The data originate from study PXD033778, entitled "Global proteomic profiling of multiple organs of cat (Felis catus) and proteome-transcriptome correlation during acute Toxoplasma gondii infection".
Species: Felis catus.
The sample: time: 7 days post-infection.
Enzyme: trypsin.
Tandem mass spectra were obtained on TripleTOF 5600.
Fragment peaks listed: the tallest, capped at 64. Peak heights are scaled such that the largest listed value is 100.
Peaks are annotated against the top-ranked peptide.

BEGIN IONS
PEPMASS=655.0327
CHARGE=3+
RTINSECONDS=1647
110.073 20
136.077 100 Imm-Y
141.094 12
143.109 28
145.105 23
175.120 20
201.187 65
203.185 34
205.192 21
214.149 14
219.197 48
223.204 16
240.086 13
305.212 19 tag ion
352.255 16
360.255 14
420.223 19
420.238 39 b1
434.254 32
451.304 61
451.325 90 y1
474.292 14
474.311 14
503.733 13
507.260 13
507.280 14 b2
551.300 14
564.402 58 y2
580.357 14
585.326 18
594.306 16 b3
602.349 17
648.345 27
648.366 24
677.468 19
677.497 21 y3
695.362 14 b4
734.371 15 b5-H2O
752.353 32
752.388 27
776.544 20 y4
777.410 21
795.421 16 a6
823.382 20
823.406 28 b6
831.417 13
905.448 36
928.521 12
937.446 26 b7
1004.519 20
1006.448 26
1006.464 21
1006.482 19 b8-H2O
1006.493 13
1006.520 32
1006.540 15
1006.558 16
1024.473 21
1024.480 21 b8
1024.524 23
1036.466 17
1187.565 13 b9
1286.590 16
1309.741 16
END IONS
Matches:
  [+304.2054]-DSSTGANSYVIIK[+304.2054] - almost certain, 99%
Formula: C72[13C]14H143N21[15N]2O28 | Calculated monoisotopic mass: 1962.0883 Da | Mass error: -6.1 ppm | Matched intensity: 34% | Protein: Calpain 5 (CAPN5, A0ABI7YAF7) | Location: 535-547 | Protein's organism: Felis catus